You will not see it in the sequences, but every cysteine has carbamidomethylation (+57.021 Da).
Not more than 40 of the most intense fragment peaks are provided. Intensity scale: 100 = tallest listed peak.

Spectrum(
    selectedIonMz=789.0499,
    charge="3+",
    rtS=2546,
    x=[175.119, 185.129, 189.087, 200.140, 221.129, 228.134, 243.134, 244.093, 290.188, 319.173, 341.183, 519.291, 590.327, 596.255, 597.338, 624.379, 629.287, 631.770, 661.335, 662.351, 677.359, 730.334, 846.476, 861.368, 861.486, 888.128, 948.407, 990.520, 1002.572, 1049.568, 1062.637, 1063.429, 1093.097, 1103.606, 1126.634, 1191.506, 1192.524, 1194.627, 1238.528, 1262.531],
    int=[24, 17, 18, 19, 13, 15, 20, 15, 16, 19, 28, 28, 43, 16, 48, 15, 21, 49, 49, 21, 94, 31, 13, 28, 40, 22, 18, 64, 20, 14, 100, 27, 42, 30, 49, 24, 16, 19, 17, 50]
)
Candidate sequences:
1) RVEEDTMSDQALEALSASLGSR (prob. 0.99)
Modified residues: none
Precursor mass error: +2.2 ppm
Share of listed intensity explained: 54%
Backbone bonds with an ion: 14 of 21
Order not fixed by the main ion series: R1-D5, A14-L15, S18-L19, G20-S21
Annotated peaks: 175.119 y1, 185.129 int(AL), 243.134 int(LE), 244.093 int(DQ), 319.173 y3, 519.291 y5, 590.327 y6, 596.255 b10²⁺, 629.287 b5, 631.770 b11²⁺, 677.359 y7, 730.334 b6, 861.368 b7, 861.486 y9, 948.407 b8, 990.520 y10, 1063.429 b9, 1103.606 y11, 1191.506 b10, 1262.531 b11

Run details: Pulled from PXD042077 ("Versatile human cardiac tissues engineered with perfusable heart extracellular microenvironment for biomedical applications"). Organism(s): Sus scrofa domesticus. Conditions of this sample: material: decellularized heart extracellular matrix hydrogel. The proteins had been digested by trypsin. Peptides were fragmented with HCD and the spectra were recorded on Q Exactive HF.